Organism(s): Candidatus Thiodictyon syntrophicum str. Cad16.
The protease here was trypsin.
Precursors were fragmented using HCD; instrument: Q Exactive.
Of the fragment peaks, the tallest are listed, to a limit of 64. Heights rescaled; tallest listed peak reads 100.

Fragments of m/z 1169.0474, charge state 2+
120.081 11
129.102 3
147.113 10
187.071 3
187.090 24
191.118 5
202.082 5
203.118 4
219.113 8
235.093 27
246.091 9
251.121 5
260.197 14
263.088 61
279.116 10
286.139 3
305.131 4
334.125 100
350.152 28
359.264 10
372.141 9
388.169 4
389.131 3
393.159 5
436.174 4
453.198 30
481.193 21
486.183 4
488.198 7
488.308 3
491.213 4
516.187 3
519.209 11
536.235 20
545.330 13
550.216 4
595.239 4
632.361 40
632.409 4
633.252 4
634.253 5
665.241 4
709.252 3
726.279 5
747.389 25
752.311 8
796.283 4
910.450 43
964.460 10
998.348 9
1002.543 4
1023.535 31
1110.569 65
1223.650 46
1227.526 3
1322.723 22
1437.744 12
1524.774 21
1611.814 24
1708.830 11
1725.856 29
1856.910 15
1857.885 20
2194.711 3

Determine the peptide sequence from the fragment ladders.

The 2+ precursor at m/z 1169.0474 corresponds to a neutral mass of 2336.080 Da.

The y-ion series, read from the C-terminus, with a start of 19.018 (water plus a proton):
y1 147.113: +128.095 = K
y2 260.197: +113.084 = L/I
y3 359.264: +99.067 = V
y4 488.308: +129.044 = E
y5 545.330: +57.022 = G
y6 632.361: +87.031 = S
y7 747.389: +115.028 = D
y8 910.450: +163.061 = Y
y9 1023.535: +113.085 = L/I
y10 1110.569: +87.034 = S
y11 1223.650: +113.081 = L/I
y12 1322.723: +99.073 = V
y13 1437.744: +115.021 = D
y14 1524.774: +87.030 = S
y15 1611.814: +87.040 = S
y16 1725.856: +114.042 = N
y17 1856.910: +131.054 = M
Final y -> MH+: 480.18 = an unread stretch

b ladder as read from the N-terminus, with a proton (1.007) as the base:
b2 263.088: +262.081 = a gap that could be D + F, or D + M(+15.99), or M + M
b3 334.125: +71.037 = A
b4 481.193: +147.068 = F
b6 726.279: +245.086 = a gap that could be M + N
b ion 1227.526: +501.247 = an unread stretch

These steps get as far as [gap 262.081]AFMNSSDVLSLYDSGEVLK, leaving the gaps open. Each L may be isoleucine.

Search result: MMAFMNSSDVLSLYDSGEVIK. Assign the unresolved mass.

Gap 262.081 -> MM (262.081)
Its calculated mass is 2336.074 Da, and the precursor gives 2336.080.

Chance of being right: 0.99
Interpreted peaks: y1 at 147.113 | y2 at 260.197 | y3 at 359.264 | y4 at 488.308 | y5 at 545.330 | y6 at 632.361 | y7 at 747.389 | y8 at 910.450 | y9 at 1023.535 | y10 at 1110.569 | y11 at 1223.650 | y12 at 1322.723 | y13 at 1437.744 | y14 at 1524.774 | y15 at 1611.814 | y16 at 1725.856 | y17 at 1856.910 | b2 at 263.088 | b3 at 334.125 | b4 at 481.193 | b6 at 726.279 | b11 at 1227.526 | y1-18 at 129.102 | y16-17 at 1708.830 | b6-17 at 709.252 | b7-17 at 796.283 | b9-17 at 998.348 | a2 at 235.093 | a4 at 453.198 | internal-GE at 187.071 | internal-AF-28 at 191.118 | internal-NS at 202.082 | internal-AF at 219.113 | internal-MN at 246.091 | internal-FM-28 at 251.121 | internal-FM at 279.116 | internal-GEV at 286.139 | internal-MAF at 350.152 | internal-DSGE at 389.131 | internal-FMN at 393.159 | imm(F) at 120.081